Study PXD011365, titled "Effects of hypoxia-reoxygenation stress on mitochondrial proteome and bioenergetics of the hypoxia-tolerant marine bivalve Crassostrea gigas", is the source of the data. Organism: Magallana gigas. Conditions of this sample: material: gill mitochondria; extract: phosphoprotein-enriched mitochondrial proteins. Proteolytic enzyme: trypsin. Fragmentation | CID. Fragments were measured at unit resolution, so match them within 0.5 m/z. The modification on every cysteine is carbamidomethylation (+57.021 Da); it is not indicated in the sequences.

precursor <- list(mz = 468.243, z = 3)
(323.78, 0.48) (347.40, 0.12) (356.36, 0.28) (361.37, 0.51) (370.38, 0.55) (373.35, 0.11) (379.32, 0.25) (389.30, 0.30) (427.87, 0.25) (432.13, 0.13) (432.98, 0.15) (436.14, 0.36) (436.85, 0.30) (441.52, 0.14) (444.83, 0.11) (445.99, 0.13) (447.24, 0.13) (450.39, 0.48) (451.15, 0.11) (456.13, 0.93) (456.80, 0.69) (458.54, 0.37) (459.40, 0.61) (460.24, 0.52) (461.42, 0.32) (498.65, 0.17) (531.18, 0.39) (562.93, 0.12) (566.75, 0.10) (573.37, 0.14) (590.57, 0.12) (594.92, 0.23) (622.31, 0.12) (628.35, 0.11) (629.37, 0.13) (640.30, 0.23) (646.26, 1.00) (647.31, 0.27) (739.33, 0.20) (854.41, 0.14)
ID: EKLGETVDAAQNK
Conf.: firm
PTMs: none
Molecular formula: C58H99N17O23
Theoretical neutral mass: 1401.7100 Da
Share of listed intensity explained: 33%
Precursor neutral mass: 1401.707 Da
Residues the ladder does not order: E1-K2, L3-T6, Q11-K13
Peaks accounted for: 323.78: y6++, 373.35: y7++, 379.32: b7++, 389.30: y3, 436.85: b8++, 531.18: y5, 562.93: b11-H2O++, 573.37: y11++, 640.30: b6-H2O, 646.26: y6, 647.31: y6 isotope, 739.33: b7-H2O, 854.41: b8-H2O